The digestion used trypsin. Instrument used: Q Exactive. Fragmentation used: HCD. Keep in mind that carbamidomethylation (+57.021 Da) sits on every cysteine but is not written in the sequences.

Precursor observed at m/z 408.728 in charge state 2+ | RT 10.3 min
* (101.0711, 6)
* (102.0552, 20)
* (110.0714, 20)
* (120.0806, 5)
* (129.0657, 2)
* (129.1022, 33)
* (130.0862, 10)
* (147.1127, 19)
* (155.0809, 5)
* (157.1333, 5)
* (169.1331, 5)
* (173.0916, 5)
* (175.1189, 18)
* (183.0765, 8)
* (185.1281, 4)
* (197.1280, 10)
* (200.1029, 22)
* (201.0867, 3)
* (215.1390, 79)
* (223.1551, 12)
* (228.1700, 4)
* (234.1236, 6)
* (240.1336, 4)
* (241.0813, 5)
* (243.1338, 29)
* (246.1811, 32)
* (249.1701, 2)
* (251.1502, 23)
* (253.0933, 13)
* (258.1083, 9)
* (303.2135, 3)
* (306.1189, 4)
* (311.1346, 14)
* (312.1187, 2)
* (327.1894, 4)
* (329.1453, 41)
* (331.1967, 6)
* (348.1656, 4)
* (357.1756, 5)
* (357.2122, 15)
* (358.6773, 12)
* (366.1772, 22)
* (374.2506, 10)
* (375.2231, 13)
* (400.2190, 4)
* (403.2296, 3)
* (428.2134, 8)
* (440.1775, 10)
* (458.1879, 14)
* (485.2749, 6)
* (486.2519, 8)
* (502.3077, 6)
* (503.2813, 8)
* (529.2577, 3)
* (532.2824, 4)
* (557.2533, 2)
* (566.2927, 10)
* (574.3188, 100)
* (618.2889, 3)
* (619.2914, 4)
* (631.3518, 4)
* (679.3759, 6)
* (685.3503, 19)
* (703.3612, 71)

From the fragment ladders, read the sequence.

The uncharged mass of the precursor at m/z 408.728 (2+) is 815.441 Da.

In the y series, reading runs from the C-terminus and begins at water plus a proton (19.018):
y1 147.1127: +128.0949 = K
y2 246.1811: +99.0684 = V
y3 375.2231: +129.0420 = E
y4 503.2813: +128.0582 = Q
y5 574.3188: +71.0375 = A
y6 703.3612: +129.0424 = E
Last y ion to MH+: 113.09 = L/I

The peptide comes out as LEAQEVK, calculated mass 815.439 Da. The mass differences alone cannot distinguish L from I.

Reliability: almost certain, 99%
Marked peaks: 147.11: y1 | 246.18: y2 | 375.22: y3 | 503.28: y4 | 574.32: y5 | 703.36: y6 | 243.13: b2 | 129.10: y1-18 | 130.09: y1-17 | 228.17: y2-18 | 357.21: y3-18 | 485.27: y4-18 | 486.25: y4-17 | 685.35: y6-18 | 215.14: a2 | 173.09: internal EA-28 | 183.08: internal EA-18 | 200.10: internal AQ | 201.09: internal EA | 258.11: internal QE | 311.13: internal EAQ-18 | 329.15: internal EAQ | 357.18: internal QEV | 428.21: internal AQEV | 458.19: internal EAQE | 101.07: imm(Q) | 102.06: imm(E)